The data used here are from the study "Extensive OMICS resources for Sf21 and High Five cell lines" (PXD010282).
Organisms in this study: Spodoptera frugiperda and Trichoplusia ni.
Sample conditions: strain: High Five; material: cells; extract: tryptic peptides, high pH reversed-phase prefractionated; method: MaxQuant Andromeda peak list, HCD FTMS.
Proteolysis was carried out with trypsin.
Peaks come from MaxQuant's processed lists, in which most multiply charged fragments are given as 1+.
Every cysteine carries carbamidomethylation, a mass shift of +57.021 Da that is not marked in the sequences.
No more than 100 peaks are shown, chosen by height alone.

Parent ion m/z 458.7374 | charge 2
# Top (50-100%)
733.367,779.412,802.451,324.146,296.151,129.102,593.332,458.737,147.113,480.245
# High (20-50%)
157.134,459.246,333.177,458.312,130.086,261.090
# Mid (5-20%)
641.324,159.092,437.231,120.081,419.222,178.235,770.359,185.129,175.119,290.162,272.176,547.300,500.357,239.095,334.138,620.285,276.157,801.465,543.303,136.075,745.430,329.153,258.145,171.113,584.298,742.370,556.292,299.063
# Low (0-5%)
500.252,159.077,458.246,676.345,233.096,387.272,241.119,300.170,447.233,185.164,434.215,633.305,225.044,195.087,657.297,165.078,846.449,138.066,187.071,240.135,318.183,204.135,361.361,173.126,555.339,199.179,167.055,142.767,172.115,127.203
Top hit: HWLFGEK
Reliability: 0.99
Modified residues: none; Elemental formula: C45H61N11O10; Backbone bonds with an ion: 6 of 6; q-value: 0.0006; Order not fixed by the main ion series: none
Matched peaks: imm. F (120.081), y1-H2O (129.102), y1-NH3 (130.086), y1 (147.113), int GE-CO (159.077), imm. W (159.092), int GE (187.071), y2-H2O (258.145), int WL-CO (272.176), y2 (276.157), a2 (296.151), int WL (300.170), int LFG (318.183), b2 (324.146), y3 (333.177), int FGE (334.138), b3-H2O (419.222), b3 (437.231), prec 2+ (458.737), y4 (480.245), b4 (584.298), y5 (593.332), b5 (641.324), a6 (742.370), b6 (770.359), y6 (779.412)